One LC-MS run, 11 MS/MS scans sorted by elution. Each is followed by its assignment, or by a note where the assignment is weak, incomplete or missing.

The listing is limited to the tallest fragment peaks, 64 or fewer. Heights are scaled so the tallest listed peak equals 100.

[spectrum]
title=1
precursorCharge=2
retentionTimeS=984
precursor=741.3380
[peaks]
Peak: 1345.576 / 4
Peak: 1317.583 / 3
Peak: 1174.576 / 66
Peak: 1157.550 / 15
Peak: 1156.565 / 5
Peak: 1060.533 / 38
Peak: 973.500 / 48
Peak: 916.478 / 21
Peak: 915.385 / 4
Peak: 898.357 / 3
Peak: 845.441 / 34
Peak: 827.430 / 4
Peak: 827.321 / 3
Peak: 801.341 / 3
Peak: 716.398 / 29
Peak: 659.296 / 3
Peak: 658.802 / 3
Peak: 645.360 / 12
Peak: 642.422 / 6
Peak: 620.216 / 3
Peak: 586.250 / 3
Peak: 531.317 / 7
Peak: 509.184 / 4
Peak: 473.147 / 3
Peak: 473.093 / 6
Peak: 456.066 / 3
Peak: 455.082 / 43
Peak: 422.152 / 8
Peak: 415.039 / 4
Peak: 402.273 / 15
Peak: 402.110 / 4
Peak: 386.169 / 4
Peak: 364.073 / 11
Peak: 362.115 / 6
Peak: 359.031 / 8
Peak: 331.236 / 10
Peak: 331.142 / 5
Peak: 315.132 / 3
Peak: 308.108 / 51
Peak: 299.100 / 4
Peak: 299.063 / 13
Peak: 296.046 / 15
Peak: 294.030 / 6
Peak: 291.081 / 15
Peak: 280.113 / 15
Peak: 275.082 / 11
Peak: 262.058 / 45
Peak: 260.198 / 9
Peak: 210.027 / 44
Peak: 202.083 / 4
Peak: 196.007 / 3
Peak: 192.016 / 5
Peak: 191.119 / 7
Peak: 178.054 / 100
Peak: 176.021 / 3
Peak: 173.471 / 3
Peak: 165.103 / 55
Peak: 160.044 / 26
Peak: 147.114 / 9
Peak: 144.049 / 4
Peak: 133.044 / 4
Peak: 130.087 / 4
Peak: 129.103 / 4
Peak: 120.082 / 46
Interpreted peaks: y1 = 147.114, y2 = 260.198, y3 = 331.236, y4 = 402.273, y5 = 531.317, y6 = 645.360, y7 = 716.398, y8 = 845.441, y9 = 916.478, y10 = 973.500, y11 = 1060.533, y12 = 1174.576, b2 = 308.108, b3 = 422.152, b4 = 509.184, y1-H2O = 129.103, y1-NH3 = 130.087, y8-H2O = 827.430, y12-H2O = 1156.565, y12-NH3 = 1157.550, y13-NH3 = 1317.583, y13-H2O^2 = 658.802, y13-NH3^2 = 659.296, b6-NH3 = 620.216, a2 = 280.113, NS internal = 202.083, C(+57.02)N internal = 275.082, EAN internal = 315.132, C(+57.02)NS internal = 362.115, AEAN internal = 386.169, immonium F = 120.082, immonium C(cam) = 133.044
Peptide call: FC(+57.02)NSGAEANEAAIK
ID confidence: very high

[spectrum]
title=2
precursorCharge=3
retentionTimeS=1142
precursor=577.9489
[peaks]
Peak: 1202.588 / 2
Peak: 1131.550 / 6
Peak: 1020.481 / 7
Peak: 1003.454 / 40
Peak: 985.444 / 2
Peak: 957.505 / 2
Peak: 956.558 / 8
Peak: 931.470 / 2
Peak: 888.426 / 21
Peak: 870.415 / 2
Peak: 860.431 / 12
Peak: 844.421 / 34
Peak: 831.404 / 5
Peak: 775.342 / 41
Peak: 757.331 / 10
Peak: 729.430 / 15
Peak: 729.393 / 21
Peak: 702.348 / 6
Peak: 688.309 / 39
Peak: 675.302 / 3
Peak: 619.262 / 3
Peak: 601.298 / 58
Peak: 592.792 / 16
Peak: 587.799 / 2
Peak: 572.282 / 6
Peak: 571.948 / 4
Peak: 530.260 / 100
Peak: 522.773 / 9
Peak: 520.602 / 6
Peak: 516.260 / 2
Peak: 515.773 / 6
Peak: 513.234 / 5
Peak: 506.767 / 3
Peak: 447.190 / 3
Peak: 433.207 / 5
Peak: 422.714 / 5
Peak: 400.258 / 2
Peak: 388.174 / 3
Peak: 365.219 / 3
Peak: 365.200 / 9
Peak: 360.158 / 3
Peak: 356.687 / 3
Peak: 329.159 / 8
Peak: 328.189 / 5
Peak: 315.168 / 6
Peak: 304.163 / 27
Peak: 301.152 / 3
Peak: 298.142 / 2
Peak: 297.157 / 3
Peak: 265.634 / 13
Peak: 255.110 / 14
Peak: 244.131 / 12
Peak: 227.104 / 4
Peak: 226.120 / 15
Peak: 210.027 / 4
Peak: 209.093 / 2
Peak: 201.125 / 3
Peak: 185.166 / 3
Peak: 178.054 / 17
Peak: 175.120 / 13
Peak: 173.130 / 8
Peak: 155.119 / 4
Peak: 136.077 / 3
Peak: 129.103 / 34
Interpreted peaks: y1 = 175.120, y2 = 304.163, y3 = 433.207, y4 = 530.260, y4^2 = 265.634, y5 = 601.298, y5^2 = 301.152, y6 = 729.393, y6^2 = 365.200, y7 = 844.421, y7^2 = 422.714, y8 = 957.505, y9^2 = 522.773, y12^2 = 702.348, y13^3 = 520.602, b2 = 329.159, b5 = 688.309, b6 = 775.342, b6^2 = 388.174, b7 = 888.426, b8 = 1003.454, b9 = 1131.550, b10 = 1202.588, y4-NH3 = 513.234, y6-NH3^2 = 356.687, b6-H2O = 757.331, b7-H2O = 870.415, b8-H2O = 985.444, b10-H2O^2 = 592.792, a7 = 860.431, precursor-H2O^3 = 571.948, precursor-NH3^3 = 572.282, SI-CO internal = 173.130, SI internal = 201.125, PE-H2O internal = 209.093, PE internal = 227.104, DK internal = 244.131, APE internal = 298.142, DKA internal = 315.168, PFD internal = 360.158, PFDS internal = 447.190, RPFD internal = 516.260, PFDSID internal = 675.302
Peptide call: (+57.02)-DRPFDSIDKAPEER
ID confidence: moderate

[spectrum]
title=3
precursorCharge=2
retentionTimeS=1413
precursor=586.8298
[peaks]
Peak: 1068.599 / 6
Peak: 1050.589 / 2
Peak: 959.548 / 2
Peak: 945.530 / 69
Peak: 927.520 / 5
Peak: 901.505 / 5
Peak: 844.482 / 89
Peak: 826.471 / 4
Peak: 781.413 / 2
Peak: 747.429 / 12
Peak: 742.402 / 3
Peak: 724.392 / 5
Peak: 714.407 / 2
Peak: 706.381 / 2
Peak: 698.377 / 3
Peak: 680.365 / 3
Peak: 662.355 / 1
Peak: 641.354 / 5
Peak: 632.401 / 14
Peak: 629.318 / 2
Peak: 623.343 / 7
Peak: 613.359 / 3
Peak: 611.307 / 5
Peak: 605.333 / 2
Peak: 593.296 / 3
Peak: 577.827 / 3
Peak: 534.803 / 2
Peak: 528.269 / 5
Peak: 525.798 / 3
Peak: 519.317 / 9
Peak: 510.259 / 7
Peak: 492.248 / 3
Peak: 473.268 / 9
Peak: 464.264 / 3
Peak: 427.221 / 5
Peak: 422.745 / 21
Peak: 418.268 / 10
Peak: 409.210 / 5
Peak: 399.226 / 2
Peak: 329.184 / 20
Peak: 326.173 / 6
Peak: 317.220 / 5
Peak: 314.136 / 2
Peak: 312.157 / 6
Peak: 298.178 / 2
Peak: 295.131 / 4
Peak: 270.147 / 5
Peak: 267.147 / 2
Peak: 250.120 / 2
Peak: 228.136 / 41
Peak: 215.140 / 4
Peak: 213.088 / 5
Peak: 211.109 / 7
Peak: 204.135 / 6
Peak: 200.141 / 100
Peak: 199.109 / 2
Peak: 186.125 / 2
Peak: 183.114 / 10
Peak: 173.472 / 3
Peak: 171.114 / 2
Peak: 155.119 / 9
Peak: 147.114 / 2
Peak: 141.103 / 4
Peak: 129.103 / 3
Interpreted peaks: y1 = 147.114, y2 = 204.135, y3 = 317.220, y4 = 418.268, y5 = 519.317, y6 = 632.401, y7 = 747.429, y8 = 844.482, y8^2 = 422.745, y9 = 945.530, y9^2 = 473.268, b2 = 228.136, b3 = 329.184, y1-H2O = 129.103, y2-H2O = 186.125, y8-H2O = 826.471, y9-H2O = 927.520, y9-H2O^2 = 464.264, b2-NH3 = 211.109, b3-NH3 = 312.157, b4-NH3 = 409.210, a2 = 200.141, precursor-H2O^2 = 577.827, LG internal = 171.114, TP internal = 199.109, PD internal = 213.088, IT internal = 215.140, TPD internal = 314.136, PDL internal = 326.173, ITPD internal = 427.221, PDLTT internal = 528.269, PDLTTL internal = 641.354
Peptide call: NITPDLTTLGK
ID confidence: very high

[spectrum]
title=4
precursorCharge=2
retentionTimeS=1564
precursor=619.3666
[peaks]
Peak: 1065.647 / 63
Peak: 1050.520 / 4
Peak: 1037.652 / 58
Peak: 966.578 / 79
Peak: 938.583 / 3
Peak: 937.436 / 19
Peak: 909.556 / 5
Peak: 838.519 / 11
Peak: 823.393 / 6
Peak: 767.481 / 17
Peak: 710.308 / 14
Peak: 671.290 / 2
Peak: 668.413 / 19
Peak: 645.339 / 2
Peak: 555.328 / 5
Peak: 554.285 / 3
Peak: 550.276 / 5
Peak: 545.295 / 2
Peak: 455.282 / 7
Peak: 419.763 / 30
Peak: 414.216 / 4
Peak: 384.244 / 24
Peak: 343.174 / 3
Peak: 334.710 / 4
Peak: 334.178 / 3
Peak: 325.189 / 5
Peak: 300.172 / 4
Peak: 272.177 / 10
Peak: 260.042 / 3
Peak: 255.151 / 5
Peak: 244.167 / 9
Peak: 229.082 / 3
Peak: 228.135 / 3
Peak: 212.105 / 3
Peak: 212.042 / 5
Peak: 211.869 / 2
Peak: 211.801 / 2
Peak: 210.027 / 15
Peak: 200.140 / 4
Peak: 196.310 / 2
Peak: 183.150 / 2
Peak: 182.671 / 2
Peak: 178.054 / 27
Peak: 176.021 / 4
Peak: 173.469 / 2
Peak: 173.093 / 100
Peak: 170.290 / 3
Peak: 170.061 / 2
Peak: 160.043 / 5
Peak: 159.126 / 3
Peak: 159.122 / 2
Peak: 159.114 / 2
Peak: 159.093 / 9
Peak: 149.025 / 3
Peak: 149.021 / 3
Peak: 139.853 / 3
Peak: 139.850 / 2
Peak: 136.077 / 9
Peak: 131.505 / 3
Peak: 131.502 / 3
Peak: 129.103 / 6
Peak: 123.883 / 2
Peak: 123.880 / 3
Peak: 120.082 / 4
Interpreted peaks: y2 = 173.093, b3 = 343.174, b5 = 555.328, b6 = 668.413, b6^2 = 334.710, b7 = 767.481, b7^2 = 384.244, b8 = 838.519, b8^2 = 419.763, b9 = 909.556, b9^2 = 455.282, b10 = 966.578, b11 = 1065.647, a10 = 938.583, a11 = 1037.652, AGV internal = 228.135, AGVP internal = 325.189
Peptide call: RADVLIVAAGVPG
ID confidence: very high

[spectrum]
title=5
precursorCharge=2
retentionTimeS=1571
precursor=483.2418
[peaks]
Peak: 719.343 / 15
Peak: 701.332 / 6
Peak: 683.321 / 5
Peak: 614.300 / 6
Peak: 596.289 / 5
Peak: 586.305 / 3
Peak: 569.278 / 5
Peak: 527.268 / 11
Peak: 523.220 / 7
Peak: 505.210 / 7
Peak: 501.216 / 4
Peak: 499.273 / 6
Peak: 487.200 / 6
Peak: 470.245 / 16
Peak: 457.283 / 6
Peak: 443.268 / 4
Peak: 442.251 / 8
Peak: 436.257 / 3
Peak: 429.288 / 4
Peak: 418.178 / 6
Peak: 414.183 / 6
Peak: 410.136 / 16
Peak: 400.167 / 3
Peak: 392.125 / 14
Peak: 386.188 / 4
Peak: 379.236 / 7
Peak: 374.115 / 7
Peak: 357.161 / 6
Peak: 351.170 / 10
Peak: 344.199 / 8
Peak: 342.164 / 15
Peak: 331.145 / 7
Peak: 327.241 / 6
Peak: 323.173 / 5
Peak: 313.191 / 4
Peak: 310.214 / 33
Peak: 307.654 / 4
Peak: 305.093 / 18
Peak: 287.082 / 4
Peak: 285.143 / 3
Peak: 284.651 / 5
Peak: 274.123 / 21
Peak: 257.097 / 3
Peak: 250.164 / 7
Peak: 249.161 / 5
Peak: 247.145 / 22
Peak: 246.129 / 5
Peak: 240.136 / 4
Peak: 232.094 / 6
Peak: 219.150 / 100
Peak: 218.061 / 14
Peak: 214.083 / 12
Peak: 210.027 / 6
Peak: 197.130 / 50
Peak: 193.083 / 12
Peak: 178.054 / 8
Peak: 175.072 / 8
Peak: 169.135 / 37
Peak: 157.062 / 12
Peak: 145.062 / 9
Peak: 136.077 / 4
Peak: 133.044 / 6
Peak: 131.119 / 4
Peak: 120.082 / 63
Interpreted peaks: y2 = 193.083, y4 = 410.136, y5 = 523.220, y7 = 719.343, b2 = 247.145, b3 = 344.199, b4 = 443.268, y2-H2O = 175.072, y3-H2O = 232.094, y4-H2O = 392.125, y5-H2O = 505.210, y7-H2O = 701.332, a2 = 219.150, C(+57.02)GS-H2O internal = 287.082, C(+57.02)GS internal = 305.093, PVL internal = 310.214, LC(+57.02)G internal = 331.145, LC(+57.02)GS internal = 418.178, PVLC(+57.02) internal = 470.245, PVLC(+57.02)G internal = 527.268, PVLC(+57.02)GS internal = 614.300, immonium F = 120.082, immonium C(cam) = 133.044
Peptide call: FVPVLC(+57.02)GSS
ID confidence: very high

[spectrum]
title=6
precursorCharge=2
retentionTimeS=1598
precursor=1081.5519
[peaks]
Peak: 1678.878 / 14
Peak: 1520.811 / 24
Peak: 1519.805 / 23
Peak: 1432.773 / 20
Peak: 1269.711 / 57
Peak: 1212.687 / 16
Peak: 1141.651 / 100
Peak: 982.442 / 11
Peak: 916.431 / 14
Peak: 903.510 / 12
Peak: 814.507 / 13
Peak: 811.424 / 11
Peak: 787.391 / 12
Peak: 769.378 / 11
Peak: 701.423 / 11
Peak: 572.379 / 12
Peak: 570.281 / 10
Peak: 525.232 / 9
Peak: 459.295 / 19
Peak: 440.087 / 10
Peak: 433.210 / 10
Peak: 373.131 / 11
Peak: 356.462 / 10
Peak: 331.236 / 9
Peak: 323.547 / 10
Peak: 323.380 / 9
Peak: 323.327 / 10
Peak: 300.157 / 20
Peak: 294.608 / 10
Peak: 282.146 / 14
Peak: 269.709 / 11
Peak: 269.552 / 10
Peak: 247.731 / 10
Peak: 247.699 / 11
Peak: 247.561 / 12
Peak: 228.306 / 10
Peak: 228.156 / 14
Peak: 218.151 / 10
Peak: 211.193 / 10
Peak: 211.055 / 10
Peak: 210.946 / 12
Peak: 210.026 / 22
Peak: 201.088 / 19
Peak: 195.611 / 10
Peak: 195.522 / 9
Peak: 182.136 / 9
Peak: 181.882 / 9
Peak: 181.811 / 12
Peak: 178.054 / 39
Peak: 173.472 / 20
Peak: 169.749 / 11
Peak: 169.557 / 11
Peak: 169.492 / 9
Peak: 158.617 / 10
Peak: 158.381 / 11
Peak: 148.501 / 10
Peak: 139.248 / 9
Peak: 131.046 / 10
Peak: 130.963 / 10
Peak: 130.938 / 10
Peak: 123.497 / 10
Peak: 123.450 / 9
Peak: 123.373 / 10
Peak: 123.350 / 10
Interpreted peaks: y2 = 218.151, y3 = 331.236, y4 = 459.295, y5 = 572.379, y6 = 701.423, y7 = 814.507, y10 = 1141.651, y11 = 1212.687, y12 = 1269.711, y13 = 1432.773, y14 = 1519.805, b2 = 201.088, b3 = 300.157, b3-H2O = 282.146, b6-NH3 = 525.232, PTELE internal = 570.281, y14 isotope = 1520.811
Peptide call: EAVANGTSYGAPTELEIQLAK
ID confidence: very high

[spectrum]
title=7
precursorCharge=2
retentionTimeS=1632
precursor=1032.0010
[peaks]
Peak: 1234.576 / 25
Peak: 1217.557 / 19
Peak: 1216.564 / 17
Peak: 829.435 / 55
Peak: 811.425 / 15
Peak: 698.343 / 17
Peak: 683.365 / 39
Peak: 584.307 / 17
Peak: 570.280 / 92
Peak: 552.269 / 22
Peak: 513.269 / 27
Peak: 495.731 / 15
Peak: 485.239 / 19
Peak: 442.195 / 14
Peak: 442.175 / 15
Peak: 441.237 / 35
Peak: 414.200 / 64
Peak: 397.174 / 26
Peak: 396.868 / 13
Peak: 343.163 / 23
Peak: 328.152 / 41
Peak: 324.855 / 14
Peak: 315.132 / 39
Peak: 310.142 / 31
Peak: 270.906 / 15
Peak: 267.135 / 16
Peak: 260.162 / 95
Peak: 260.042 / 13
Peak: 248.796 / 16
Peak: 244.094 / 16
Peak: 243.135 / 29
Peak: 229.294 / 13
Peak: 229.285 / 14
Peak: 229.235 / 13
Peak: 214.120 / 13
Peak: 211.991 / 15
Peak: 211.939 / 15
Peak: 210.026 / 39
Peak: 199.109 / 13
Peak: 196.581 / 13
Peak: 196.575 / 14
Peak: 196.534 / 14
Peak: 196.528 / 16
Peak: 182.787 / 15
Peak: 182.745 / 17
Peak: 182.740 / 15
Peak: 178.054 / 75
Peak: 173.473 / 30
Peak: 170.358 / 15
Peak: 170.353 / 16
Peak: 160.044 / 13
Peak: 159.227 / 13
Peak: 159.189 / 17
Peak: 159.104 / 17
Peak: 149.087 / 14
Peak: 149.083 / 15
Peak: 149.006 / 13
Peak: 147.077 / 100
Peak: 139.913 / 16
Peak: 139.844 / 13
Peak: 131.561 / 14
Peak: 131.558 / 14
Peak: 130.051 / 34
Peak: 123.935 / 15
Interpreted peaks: y1 = 147.077, y2 = 260.162, y7 = 829.435, b2 = 214.120, b3 = 343.163, b4 = 414.200, b5 = 513.269, b6 = 584.307, b13 = 1234.576, y1-NH3 = 130.051, y2-NH3 = 243.135, y7-H2O = 811.425, b4-NH3 = 397.174, b13-H2O = 1216.564, b13-NH3 = 1217.557, PTE-H2O internal = 310.142, NEA internal = 315.132, PTE internal = 328.152, PTEL internal = 441.237, PTELE internal = 570.280, PTELEI internal = 683.365
Peptide call: VNEAVANGTSYGAPTELEIQ
ID confidence: high

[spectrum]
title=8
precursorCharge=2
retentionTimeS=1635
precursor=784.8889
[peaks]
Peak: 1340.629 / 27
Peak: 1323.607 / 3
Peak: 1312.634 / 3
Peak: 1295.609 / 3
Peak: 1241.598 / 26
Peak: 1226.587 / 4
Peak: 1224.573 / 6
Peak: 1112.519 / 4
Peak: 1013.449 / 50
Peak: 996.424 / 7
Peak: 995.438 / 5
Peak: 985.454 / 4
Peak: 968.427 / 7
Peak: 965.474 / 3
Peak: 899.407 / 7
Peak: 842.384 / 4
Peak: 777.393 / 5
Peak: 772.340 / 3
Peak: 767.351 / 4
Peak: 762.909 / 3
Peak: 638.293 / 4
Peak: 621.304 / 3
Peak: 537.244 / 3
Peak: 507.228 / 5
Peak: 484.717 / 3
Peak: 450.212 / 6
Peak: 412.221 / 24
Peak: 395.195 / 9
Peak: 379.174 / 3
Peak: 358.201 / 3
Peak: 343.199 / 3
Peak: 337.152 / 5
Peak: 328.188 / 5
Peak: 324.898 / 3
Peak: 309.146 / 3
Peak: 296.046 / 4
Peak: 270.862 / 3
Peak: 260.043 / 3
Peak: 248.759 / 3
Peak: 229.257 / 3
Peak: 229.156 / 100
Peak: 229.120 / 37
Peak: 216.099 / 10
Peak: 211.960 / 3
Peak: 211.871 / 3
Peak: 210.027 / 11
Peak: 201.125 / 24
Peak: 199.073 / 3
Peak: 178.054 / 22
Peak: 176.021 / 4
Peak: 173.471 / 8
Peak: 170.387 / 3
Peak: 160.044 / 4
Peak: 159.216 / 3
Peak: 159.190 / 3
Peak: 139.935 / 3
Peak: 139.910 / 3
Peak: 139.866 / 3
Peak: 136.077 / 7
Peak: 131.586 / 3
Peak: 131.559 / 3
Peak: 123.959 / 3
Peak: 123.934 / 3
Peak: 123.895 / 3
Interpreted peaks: y2 = 229.156, y3 = 343.199, y13 = 1241.598, y13^2 = 621.304, b2 = 229.120, b3 = 328.188, b8 = 777.393, b10 = 965.474, b13 = 1226.587, b14 = 1340.629, y13-NH3 = 1224.573, b14-NH3 = 1323.607, a2 = 201.125, a14 = 1312.634, PGSH internal = 379.174, PGSHA internal = 450.212, PGSHAS internal = 537.244
Peptide call: DLVPGSHASTFGGNPL
ID confidence: high

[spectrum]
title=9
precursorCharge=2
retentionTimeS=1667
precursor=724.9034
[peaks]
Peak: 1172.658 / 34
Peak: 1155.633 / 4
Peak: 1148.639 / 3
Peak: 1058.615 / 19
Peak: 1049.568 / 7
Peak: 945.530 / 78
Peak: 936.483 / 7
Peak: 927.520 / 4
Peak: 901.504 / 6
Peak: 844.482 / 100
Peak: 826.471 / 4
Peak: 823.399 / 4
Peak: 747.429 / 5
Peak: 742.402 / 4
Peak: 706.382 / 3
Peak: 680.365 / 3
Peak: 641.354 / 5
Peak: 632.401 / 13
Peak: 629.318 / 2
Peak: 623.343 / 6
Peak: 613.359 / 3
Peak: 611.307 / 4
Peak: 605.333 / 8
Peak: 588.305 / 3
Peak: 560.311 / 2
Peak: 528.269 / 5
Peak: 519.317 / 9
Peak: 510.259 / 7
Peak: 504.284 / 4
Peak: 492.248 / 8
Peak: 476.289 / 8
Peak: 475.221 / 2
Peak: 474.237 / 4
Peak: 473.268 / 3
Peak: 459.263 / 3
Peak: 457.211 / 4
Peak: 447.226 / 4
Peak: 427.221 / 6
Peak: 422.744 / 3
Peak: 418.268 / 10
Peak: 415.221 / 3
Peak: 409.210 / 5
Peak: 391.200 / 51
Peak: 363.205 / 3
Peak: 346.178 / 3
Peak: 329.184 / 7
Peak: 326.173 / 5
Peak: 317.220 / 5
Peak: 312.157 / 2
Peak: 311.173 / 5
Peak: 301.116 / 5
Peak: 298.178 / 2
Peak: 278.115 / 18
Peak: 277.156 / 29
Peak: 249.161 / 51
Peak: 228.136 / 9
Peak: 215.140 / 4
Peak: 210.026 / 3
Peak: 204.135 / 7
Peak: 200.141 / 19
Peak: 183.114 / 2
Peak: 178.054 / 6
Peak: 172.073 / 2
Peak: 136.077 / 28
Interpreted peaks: y2 = 204.135, y3 = 317.220, y4 = 418.268, y5 = 519.317, y6 = 632.401, y7 = 747.429, y8 = 844.482, y8^2 = 422.744, y9 = 945.530, y9^2 = 473.268, y10 = 1058.615, y11 = 1172.658, b2 = 277.156, b3 = 391.200, b4 = 504.284, b5 = 605.333, y8-H2O = 826.471, y9-H2O = 927.520, y11-NH3 = 1155.633, b5-NH3 = 588.305, a2 = 249.161, a3 = 363.205, a4 = 476.289, NI-CO internal = 200.141, IT internal = 215.140, NI internal = 228.136, YN internal = 278.115, NIT-H2O internal = 311.173, PDL internal = 326.173, NIT internal = 329.184, ITPD internal = 427.221, YNIT internal = 492.248, PDLTT internal = 528.269, PDLTTL internal = 641.354, immonium Y = 136.077
Peptide call: LYNITPDLTTLGK
ID confidence: very high

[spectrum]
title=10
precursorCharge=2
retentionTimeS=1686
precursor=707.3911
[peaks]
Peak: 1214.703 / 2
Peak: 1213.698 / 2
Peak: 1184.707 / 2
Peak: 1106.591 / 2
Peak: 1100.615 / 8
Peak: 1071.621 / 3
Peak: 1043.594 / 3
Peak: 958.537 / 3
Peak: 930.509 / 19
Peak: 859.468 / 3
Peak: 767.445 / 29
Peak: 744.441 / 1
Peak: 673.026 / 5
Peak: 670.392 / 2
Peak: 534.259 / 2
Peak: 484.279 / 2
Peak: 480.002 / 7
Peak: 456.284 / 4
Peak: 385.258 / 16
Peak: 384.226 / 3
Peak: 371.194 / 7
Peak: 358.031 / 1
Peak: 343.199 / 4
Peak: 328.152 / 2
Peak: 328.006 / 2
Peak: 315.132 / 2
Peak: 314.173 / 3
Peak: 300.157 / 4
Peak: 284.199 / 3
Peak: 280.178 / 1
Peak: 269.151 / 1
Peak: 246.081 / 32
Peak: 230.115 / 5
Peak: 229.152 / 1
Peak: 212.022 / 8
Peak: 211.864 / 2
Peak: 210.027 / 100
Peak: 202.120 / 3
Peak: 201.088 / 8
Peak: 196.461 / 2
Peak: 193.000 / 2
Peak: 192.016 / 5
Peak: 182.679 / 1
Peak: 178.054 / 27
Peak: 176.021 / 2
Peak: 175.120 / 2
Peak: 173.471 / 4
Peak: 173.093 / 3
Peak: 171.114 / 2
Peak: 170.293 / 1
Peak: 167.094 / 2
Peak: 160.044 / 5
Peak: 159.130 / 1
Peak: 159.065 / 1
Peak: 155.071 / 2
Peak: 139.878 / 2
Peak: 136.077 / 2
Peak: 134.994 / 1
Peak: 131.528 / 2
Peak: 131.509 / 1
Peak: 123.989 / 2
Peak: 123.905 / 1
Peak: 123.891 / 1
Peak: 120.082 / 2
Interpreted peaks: y1 = 175.120, y3 = 385.258, y6 = 670.392, y7 = 767.445, y7^2 = 384.226, y8 = 930.509, y9 = 1043.594, y10 = 1100.615, y11 = 1213.698, b2 = 201.088, b3 = 314.173, b4 = 371.194, b5 = 484.279, a2 = 173.093, a4 = 343.199, a5 = 456.284, LGI internal = 284.199, ELG internal = 300.157, immonium Y = 136.077, y11 isotope = 1214.703
Peptide call: AELGIYPAVDPLR
ID confidence: very high

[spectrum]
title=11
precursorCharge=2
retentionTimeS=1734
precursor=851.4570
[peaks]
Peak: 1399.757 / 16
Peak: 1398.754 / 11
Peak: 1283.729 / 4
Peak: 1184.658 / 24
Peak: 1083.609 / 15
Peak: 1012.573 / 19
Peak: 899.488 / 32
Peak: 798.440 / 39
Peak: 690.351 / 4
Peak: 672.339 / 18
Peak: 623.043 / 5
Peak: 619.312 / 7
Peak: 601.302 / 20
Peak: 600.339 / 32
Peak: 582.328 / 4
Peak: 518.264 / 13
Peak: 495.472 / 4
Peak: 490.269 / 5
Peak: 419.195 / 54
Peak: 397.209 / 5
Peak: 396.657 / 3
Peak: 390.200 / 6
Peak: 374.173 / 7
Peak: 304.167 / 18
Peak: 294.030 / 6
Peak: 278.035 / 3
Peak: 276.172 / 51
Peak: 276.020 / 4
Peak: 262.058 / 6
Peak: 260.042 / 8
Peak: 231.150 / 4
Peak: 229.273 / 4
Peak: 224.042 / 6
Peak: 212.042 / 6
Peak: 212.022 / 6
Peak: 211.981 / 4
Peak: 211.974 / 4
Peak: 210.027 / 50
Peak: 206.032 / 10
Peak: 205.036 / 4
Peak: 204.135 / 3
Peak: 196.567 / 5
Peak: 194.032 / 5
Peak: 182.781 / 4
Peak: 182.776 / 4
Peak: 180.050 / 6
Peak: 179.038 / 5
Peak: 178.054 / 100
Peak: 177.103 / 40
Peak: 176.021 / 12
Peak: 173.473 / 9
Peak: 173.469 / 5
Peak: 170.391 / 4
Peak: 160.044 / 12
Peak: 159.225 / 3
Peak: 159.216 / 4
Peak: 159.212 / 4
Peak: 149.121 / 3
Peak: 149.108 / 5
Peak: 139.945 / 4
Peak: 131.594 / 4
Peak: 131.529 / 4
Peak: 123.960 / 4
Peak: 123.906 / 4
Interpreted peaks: y2 = 204.135, y4 = 390.200, y6 = 600.339, y8 = 798.440, y9 = 899.488, y10 = 1012.573, y11 = 1083.609, y12 = 1184.658, y13 = 1283.729, y14 = 1398.754, b2 = 304.167, b3 = 419.195, b4 = 518.264, b5 = 619.312, b6 = 690.351, y6-H2O = 582.328, b5-H2O = 601.302, b6-H2O = 672.339, a1 = 177.103, a2 = 276.172, a4 = 490.269, TPTP internal = 397.209, y14 isotope = 1399.757
Peptide call: (+57.02)-FVDVTAITPTPLGEGK
ID confidence: moderate

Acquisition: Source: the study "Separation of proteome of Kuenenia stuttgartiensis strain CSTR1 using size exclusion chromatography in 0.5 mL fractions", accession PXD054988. Taxon: Candidatus Kuenenia stuttgartensis. Cell extract of the anammox bacterium Kuenenia stuttgartiensis strain CSTR1 was separated by size exclusion chromatography into 0.5 mL fractions. Each fraction and the crude extract were analysed by shotgun proteomics to map protein elution profiles. The sample: run type: fraction series; strain: CSTR1; material: cell extract; extract: size exclusion fraction F17 (0.5 mL); fraction: F17. The protease here was trypsin. Acquisition: HCD on Orbitrap Fusion.